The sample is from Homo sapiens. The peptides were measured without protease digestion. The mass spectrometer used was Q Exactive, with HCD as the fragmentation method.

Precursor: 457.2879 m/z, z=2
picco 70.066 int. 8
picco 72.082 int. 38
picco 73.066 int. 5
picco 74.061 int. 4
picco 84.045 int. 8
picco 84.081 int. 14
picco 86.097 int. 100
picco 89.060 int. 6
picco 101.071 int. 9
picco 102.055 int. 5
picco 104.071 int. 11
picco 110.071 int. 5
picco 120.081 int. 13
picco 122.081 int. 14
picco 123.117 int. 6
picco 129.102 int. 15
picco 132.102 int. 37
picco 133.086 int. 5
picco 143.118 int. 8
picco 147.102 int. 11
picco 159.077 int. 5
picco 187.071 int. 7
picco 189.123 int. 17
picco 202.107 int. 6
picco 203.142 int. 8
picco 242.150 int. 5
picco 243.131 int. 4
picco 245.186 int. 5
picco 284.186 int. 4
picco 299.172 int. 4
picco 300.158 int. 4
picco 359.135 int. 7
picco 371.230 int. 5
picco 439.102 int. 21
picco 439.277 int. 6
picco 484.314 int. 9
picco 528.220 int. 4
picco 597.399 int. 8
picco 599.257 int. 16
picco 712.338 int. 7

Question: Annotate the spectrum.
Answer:
- 132.102: y1
- 189.123: y2
- 371.230: b3
- 484.314: b4
- 597.399: b5
- 299.172: y3-H2O
- 300.158: y3-NH3
- 84.045: Imm-E-H2O
- 84.081: Imm-K-NH3
- 86.097: Imm-L/I
- 101.071: Imm-Q
- 102.055: Imm-E

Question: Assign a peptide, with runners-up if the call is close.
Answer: KEIILQGL (0.99)

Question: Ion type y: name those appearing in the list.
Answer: y1 and y2.